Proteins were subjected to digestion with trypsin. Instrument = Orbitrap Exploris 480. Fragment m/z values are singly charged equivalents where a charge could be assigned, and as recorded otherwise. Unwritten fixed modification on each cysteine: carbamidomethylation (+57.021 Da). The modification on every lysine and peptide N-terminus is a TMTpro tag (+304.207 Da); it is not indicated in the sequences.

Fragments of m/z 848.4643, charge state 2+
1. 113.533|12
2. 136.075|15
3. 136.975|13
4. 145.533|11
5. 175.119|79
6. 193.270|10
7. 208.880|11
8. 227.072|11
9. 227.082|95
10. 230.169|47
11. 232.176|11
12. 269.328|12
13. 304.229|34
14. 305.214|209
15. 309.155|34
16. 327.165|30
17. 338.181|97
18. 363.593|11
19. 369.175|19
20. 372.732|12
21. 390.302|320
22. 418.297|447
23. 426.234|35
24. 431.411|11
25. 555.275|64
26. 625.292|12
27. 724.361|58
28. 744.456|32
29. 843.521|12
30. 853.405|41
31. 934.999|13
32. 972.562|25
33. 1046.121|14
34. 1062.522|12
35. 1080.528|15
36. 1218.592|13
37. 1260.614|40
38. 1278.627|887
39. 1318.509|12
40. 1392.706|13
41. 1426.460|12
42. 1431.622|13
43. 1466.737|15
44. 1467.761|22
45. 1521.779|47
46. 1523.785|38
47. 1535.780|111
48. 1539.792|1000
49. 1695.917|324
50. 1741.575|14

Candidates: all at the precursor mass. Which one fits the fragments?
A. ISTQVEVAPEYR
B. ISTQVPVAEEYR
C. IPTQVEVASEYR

Candidate C: IPTQVEVASEYR. The b and y ion matches total 4 for A, 4 for B and 11 for C.

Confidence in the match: 99%
Annotated peaks: immonium Y = 136.075; y1+ = 175.119; whole tag = 305.214; internal-PTQ-H2O = 309.155; internal-PTQ = 327.165; y2+ = 338.181; a1+ = 390.302; b1+ = 418.297; internal-PTQV = 426.234; internal-PTQVE = 555.275; y5+ = 625.292; y6+ = 724.361; b4+ = 744.456; b5+ = 843.521; y7+ = 853.405; b6+ = 972.562; y9-H2O+ = 1062.522; y9+ = 1080.528; y11-H2O+ = 1260.614; y11+ = 1278.627; precursor+ = 1695.917